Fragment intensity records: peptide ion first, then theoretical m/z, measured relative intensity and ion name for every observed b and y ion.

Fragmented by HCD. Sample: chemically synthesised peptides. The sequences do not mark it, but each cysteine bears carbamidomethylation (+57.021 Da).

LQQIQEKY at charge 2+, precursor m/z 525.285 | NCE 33
182.081[859] = y1
242.150[999] = b2
310.176[480] = y2
370.208[480] = b3
439.219[260] = y3
483.293[60] = b4
567.277[310] = y4
680.361[290] = y5
808.420[659] = y6
936.479[150] = y7

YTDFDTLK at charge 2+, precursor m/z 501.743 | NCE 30
147.113[100] = y1
260.197[100] = y2
265.118[180] = b2
361.245[180] = y3
380.145[20] = b3
476.271[100] = y4
623.340[330] = y5
738.367[999] = y6
839.415[889] = y7

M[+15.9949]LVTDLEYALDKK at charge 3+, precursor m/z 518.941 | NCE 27
138.108[10] = y2(2+)
147.113[80] = y1
252.163[20] = y4(2+)
261.127[230] = b2
275.208[380] = y2
287.682[60] = y5(2+)
360.195[200] = b3
369.213[300] = y6(2+)
390.235[110] = y3
433.735[50] = y7(2+)
461.243[20] = b4
490.277[210] = y8(2+)
503.319[270] = y4
547.790[140] = y9(2+)
574.356[430] = y5
576.270[170] = b5
598.314[739] = y10(2+)
647.848[999] = y11(2+)
689.354[140] = b6
704.390[210] = y12(2+)
737.419[539] = y6
818.396[180] = b7
866.462[150] = y7
979.546[50] = y8
981.460[20] = b8
1052.497[20] = b9
1094.573[60] = y9
1195.620[50] = y10

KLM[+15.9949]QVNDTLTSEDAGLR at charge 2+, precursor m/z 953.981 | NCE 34
175.119[220] = y1
242.186[60] = b2
288.203[30] = y2
345.224[80] = y3
389.222[50] = b3
416.262[839] = y4
517.280[40] = b4
531.289[160] = y5
616.349[50] = b5
660.331[70] = y6
747.363[240] = y7
845.419[80] = b7
848.411[430] = y8
961.495[250] = y9
1062.543[579] = y10
1177.570[370] = y11
1291.612[999] = y12
1390.681[500] = y13
1491.700[30] = b13
1518.740[230] = y14

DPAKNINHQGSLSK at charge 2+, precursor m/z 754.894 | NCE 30
147.113[40] = y1
213.087[70] = b2
234.145[80] = y2
284.124[120] = b3
347.229[30] = y3
412.219[50] = b4
434.261[30] = y4
491.282[80] = y5
526.262[20] = b5
549.289[30] = y10(2+)
581.784[20] = b11(2+)
613.336[150] = y11(2+)
619.341[60] = y6
638.326[40] = b12(2+)
639.346[40] = b6
648.855[70] = y12(2+)
681.842[40] = b13(2+)
697.381[999] = y13(2+)
756.400[70] = y7
870.443[110] = y8
890.448[20] = b8
983.527[70] = y9
1018.506[20] = b9
1097.570[260] = y10
1225.665[70] = y11
1275.644[30] = b12
1296.702[30] = y12

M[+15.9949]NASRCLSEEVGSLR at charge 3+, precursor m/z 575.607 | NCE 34
175.119[380] = y1
262.086[220] = b2
266.166[30] = y5(2+)
288.203[90] = y2
333.123[90] = b3
368.647[110] = b6(2+)
375.235[100] = y3
425.189[20] = b7(2+)
432.257[999] = y4
468.705[50] = b8(2+)
531.325[669] = y5
533.226[30] = b9(2+)
575.282[739] = y10(2+)
653.333[100] = y11(2+)
660.367[559] = y6
696.849[589] = y12(2+)
732.367[669] = y13(2+)
736.286[110] = b6
789.410[679] = y7
876.442[400] = y8
936.403[60] = b8
989.526[70] = y9
1065.445[50] = b9
1149.557[30] = y10
1194.488[60] = b10

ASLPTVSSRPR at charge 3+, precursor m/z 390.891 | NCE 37
159.076[140] = b2
175.119[190] = y1
258.156[20] = y4(2+)
272.172[200] = y2
301.672[70] = y5(2+)
351.206[200] = y6(2+)
401.730[549] = y7(2+)
450.251[999] = b9(2+)
506.799[40] = y9(2+)
515.305[70] = y4
550.315[30] = y10(2+)
602.337[310] = y5
701.405[190] = y6
802.453[230] = y7
899.506[40] = y8